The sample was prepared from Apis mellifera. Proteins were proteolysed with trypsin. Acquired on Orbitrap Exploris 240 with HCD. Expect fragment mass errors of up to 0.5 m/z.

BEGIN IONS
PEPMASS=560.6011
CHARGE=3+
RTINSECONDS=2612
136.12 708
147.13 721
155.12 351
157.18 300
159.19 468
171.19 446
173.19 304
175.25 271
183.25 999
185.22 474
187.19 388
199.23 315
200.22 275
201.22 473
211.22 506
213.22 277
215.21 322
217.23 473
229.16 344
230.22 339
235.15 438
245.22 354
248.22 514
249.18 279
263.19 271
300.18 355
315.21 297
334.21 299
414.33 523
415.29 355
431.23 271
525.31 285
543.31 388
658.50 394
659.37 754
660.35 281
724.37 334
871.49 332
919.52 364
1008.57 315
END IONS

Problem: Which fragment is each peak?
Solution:
147.13  y1 +K
248.22  y2 +T
724.37  y6
871.49  y7 +F
1008.57  y8 +H
245.22  b2 +FP
217.23  a2
159.19  immonium W

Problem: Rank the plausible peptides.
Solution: FPLWQHFTDEMTK [0.99]

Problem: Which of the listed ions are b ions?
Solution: b2.